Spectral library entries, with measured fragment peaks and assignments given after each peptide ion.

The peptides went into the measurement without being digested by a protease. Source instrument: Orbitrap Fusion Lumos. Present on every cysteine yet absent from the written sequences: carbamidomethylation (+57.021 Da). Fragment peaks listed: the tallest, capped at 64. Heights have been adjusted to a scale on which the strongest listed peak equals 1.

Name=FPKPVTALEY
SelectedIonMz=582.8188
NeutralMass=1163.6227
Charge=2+
M/Z	int	Ion
102.055	0.08	imm E
120.081	0.08	imm F
129.102	0.07
136.076	0.17	imm Y
157.133	0.03	int. AL-CO
165.054	0.12
173.092	0.02	int. TA
182.081	0.37	y1
185.128	0.03	int. AL
215.139	0.04	int. LE-CO
217.133	0.04	a2
226.155	0.08	int. PK
243.133	0.11	int. LE
245.128	0.03	b2
247.107	0.13
275.102	0.02
286.176	0.02	int. TAL
293.113	0.53	y2-H2O
298.175	0.02	int. PVT
311.123	0.06	y2
369.212	0.07	int. PVTA
373.223	0.07	b3
422.275	0.02	int. PKPV
482.296	0.07	int. PVTAL
486.308	0.02
497.307	0.02
516.280	0.03
523.324	0.02	int. PKPVT
541.347	0.02	a5
557.345	0.02
569.343	0.08	b5
594.361	0.04	int. PKPVTA
610.392	0.06
611.340	0.05	int. PVTALE
629.365	0.02
652.381	0.07	b6-H2O
658.393	0.02
670.391	0.13	b6
682.428	0.02
695.422	0.04
697.398	0.03
698.388	0.02
707.444	0.09
713.435	0.09	a7
723.417	0.20	b7-H2O
739.434	0.06
741.428	1.00	b7
765.461	0.03
781.419	0.03
792.411	0.02	y7
794.399	0.02
799.435	0.02
809.490	0.02
826.519	0.18	a8
836.494	0.18	b8-H2O
852.460	0.05
854.512	0.94	b8
870.470	0.11
920.509	0.04	y8
955.558	0.07	a9
965.548	0.04	b9-H2O
983.554	0.56	b9
1017.559	0.07	y9
1164.715	0.03
Match probability: 99%

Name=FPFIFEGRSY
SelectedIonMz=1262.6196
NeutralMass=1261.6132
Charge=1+
M/Z	int	Ion
120.081	0.22	imm F
217.133	0.27	a2
233.164	0.06	int. FI-CO
245.127	0.56	b2
249.122	0.03	int. FE-CO
261.158	0.08	int. FI
269.113	0.06	y2
277.117	0.08	int. FE
308.134	0.04
319.170	0.06
326.144	0.04
330.217	0.04
358.211	0.24	int. PFI
368.192	0.04
374.187	0.08
386.203	0.03
392.195	0.53	b3
408.187	0.04
425.213	0.06	y3
448.217	0.03
465.209	0.03
473.213	0.11
477.284	0.27	a4
482.234	0.42	y4
499.287	0.03
505.279	0.28	b4
611.278	0.08	y5
624.352	0.10	a5
634.323	0.08	int. PFIFE
652.351	0.07	b5
708.369	0.03
741.318	0.06	y6-NH3
753.392	0.05	a6
758.344	0.11	y6
781.391	0.09	b6
830.415	0.03
854.394	0.04	y7-NH3
855.433	0.06
871.434	0.08	y7
949.491	0.06
952.485	0.09
966.513	0.09	a8
977.486	0.09	b8-NH3
994.510	0.24	b8
999.621	0.09
1012.520	0.08
1018.496	0.08	y8
1022.329	0.03
1036.522	0.06
1046.498	0.03
1053.549	0.19	a9
1064.514	0.04	b9-NH3
1081.541	0.16	b9
1082.525	0.08
1098.522	0.07	y9-NH3
1099.553	1.00
1113.528	0.03
1115.546	0.14	y9
1171.554	0.09
1202.575	0.03
1227.588	0.09
1232.605	0.07
1244.606	0.42	parent-H2O
1245.589	0.33	parent-NH3
Match probability: 99%